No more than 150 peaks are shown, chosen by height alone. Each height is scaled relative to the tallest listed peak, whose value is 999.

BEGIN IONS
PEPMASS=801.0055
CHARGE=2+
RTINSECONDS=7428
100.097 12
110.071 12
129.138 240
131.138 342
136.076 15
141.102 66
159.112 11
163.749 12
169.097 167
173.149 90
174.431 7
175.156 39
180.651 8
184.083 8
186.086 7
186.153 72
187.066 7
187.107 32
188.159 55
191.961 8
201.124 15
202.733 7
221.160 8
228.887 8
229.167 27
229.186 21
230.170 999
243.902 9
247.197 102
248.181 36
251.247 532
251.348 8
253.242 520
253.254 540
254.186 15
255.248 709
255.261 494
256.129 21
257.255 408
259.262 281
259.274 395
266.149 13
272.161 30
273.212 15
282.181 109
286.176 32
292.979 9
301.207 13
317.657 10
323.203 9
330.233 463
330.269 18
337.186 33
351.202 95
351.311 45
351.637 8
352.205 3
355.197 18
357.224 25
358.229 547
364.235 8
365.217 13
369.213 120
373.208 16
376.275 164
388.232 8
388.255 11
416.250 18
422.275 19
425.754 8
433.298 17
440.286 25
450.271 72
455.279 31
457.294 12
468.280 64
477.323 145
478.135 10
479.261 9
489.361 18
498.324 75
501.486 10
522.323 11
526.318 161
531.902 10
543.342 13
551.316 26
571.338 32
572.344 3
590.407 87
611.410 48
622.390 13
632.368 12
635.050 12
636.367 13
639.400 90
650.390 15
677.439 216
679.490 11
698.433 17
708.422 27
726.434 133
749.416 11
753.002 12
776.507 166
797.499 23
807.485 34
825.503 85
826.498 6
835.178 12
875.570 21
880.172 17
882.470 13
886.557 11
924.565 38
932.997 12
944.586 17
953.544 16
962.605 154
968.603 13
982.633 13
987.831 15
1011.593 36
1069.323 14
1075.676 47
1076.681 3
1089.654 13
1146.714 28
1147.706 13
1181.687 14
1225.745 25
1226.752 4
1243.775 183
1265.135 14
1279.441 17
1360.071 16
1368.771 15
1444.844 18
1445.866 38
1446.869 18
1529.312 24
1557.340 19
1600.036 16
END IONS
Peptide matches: {"(+229.16)-QPAISVVSLTK(+229.16)": "99%"}
Modified residues: a TMT 6/10/11-plex tag on the N-terminus and a TMT 6/10/11-plex tag on K11; Molecular formula: C67[13C]8H131N15[15N]2O20; Intensity explained: 46%; Protein: Saposin (MGAL_10B011361, A0A8B6D0W8); Residues: 352-362; Species: Mytilus galloprovincialis; Observed mass: 1599.996 Da; Residues whose order the peaks leave open: none
Matched peaks:
cleaved tag	230.17
b1+	358.23
a1+	330.23
reporter ion	131.14
reporter ion	129.14
y4+	677.44
y10+	1243.78
y5+	776.51
y1+	376.28
b3+	526.32
y7+	962.61
y2+	477.32
b5+	726.43
internal PAIS	369.21
internal PAI	282.18
b4+	639.40
y3+	590.41
b6+	825.50
a3+	498.32
internal PAISV	468.28
a4+	611.41
y8+	1075.68
b7+	924.57
b8+	1011.59
b6-H2O+	807.49
internal SVV	286.18
b2+	455.28
internal AIS	272.16
y9+	1146.71
b5-H2O+	708.42
b10+	1225.75
y6+	875.57
y7-H2O+	944.59
a5+	698.43
internal SVVS	373.21
y10++	622.39
b10+ isotope	1226.75
y8+ isotope	1076.68

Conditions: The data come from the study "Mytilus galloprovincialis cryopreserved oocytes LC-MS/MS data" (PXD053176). The sample is from Mytilus galloprovincialis. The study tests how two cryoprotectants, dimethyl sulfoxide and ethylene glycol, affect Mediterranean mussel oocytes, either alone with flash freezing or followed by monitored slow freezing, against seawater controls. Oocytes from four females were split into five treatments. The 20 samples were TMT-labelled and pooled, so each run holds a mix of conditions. Experimental condition: material: oocytes; multiplexed conditions: seawater control, DMSO 1.5 M, ethylene glycol 1.5 M, each cryoprotectant with flash freezing or monitored slow freezing; fraction: 7. Protease used: trypsin. Acquisition instrument: LTQ Orbitrap Elite.